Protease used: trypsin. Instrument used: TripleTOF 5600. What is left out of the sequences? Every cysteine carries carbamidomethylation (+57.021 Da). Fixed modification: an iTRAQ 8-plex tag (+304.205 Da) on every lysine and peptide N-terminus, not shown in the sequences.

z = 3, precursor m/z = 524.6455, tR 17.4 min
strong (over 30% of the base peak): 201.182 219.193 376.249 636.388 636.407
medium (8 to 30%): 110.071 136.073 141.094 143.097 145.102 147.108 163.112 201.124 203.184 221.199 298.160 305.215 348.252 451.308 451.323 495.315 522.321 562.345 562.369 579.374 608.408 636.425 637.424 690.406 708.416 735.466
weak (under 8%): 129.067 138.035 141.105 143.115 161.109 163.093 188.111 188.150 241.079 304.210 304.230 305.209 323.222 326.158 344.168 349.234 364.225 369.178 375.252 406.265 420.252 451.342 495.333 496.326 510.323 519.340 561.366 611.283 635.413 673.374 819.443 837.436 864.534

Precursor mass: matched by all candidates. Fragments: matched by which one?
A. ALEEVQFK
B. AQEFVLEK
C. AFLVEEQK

AFLVEEQK, option C.

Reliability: 99%
Fragment assignments: 305.209 [tag ion] | 348.252 [a1] | 376.249 [b1] | 561.366 [y2-H2O] | 562.345 [y2-NH3] | 579.374 [y2] | 608.408 [a3] | 690.406 [y3-H2O] | 708.416 [y3] | 735.466 [b4] | 819.443 [y4-H2O]